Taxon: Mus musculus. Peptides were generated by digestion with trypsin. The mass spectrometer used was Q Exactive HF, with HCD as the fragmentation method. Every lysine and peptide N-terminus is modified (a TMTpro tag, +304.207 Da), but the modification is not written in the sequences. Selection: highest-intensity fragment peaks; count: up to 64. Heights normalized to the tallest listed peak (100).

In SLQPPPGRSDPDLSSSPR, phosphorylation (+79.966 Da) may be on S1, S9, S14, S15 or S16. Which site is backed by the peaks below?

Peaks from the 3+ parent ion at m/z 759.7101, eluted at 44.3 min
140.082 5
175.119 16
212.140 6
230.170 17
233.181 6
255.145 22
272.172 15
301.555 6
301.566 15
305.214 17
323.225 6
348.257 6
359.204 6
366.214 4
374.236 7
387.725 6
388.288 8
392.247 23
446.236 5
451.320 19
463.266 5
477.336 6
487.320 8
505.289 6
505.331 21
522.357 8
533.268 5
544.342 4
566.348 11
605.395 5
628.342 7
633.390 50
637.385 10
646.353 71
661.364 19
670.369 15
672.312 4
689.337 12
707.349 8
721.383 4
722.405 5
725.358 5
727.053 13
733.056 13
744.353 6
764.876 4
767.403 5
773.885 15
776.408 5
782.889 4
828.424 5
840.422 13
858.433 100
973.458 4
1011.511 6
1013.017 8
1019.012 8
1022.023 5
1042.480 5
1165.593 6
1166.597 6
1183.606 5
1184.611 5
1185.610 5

The observation of y5 at 533.268, y6 at 646.353 and y8 at 858.433 is consistent with S9 and inconsistent with S14. S9, not S15, is consistent with y4 at 446.236, y6 at 646.353 and y8 at 858.433. On the basis of y3 at 359.204, y6 at 646.353 and y8 at 858.433, the site that fits is S9, not S16. The answer is S9, corresponding to SLQPPPGRS[Phospho]DPDLSSSPR.

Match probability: 99%
Fragment annotation: y1 = 175.119, y2-NH3 = 255.145, y2 = 272.172, cleaved tag = 305.214, y3 = 359.204, b1 = 392.247, y4 = 446.236, a2 = 477.336, b2-H2O = 487.320, int PPPGR = 505.289, b2 = 505.331, y5 = 533.268, a3 = 605.395, y6-H2O = 628.342, b3 = 633.390, y6 = 646.353, b10-H3PO4^2 = 661.364, y14-H3PO4^2 = 725.358, precursor-H3PO4^3 = 727.053, y7-NH3 = 744.353, b12-H3PO4^2 = 767.403, y15-H3PO4^2 = 773.885, y8-H2O = 840.422, y8 = 858.433, y9 = 973.458, y10-H3PO4 = 1042.480